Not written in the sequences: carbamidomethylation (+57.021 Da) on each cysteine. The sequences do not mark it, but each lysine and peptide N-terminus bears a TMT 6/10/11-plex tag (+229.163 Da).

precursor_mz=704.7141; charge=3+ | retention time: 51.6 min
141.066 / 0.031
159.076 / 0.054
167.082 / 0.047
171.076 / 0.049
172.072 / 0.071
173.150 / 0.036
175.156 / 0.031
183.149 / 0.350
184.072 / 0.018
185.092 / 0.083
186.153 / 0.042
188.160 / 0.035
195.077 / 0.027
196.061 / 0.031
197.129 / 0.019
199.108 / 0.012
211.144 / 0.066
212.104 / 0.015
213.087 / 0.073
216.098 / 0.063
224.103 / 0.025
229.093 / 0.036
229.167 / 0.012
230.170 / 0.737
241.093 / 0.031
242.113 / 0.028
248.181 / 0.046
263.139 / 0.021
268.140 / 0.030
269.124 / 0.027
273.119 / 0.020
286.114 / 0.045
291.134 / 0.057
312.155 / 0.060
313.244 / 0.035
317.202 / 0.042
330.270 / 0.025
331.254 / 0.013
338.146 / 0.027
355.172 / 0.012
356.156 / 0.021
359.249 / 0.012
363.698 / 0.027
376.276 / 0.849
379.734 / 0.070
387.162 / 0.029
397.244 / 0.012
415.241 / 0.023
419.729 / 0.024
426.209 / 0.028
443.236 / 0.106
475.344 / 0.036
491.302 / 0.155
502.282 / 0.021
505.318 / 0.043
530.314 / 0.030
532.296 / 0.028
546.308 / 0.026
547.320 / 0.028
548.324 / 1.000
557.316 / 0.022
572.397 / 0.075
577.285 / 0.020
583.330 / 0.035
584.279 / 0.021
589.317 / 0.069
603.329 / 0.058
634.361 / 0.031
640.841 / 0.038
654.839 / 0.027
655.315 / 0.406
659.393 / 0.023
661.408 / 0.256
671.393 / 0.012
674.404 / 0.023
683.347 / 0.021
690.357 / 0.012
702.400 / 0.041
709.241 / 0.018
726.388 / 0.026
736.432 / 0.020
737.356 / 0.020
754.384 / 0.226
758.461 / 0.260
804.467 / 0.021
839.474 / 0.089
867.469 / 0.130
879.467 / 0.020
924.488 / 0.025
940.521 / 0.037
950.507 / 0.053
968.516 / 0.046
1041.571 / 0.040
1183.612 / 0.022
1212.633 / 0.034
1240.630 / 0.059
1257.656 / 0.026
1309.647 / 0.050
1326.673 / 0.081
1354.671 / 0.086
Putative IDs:
#1 SMEKENMAVEEK [very strong]
Mass error: -0.3 ppm
Observed mass: 2111.120 Da
Order not fixed by the main ion series: M2-E3, K4-E5
Explained peaks:
* 230.170 = tag ion
* 317.202 = b1
* 359.249 = y1-NH3
* 376.276 = y1
* 505.318 = y2
* 532.296 = b5²⁺
* 577.285 = b3
* 589.317 = b6²⁺
* 634.361 = y3
* 654.839 = b7²⁺
* 690.357 = b8²⁺
* 804.467 = y5

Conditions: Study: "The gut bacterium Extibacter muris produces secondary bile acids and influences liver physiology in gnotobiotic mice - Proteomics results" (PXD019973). Material from Mus musculus was analysed. Sample conditions: material: liver. The digesting enzyme was trypsin. Data were collected on Q Exactive HF.